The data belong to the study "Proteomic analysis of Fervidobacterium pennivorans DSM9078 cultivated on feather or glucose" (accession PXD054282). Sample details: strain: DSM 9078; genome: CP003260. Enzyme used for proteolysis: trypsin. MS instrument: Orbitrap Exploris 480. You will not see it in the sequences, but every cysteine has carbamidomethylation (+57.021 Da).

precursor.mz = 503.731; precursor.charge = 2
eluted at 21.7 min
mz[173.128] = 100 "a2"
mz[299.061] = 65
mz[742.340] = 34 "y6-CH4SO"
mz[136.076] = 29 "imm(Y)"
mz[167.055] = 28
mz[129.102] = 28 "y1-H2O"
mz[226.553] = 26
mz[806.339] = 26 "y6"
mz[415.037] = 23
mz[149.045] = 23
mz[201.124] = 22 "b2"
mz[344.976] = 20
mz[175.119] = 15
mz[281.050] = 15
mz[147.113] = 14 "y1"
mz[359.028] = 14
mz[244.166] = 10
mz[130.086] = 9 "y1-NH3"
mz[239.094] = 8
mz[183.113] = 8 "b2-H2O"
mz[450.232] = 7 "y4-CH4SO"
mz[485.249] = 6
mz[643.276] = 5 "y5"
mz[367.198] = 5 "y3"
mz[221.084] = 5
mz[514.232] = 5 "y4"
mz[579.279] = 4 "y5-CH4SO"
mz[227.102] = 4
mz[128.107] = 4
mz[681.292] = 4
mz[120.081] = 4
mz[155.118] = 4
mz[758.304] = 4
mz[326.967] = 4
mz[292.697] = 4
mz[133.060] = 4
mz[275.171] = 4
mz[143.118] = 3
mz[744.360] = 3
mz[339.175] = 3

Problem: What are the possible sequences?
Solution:
  TVYEM(ox)GYK	confident, 99%

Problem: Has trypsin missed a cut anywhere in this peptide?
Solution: No, none.

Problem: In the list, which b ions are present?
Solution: b2.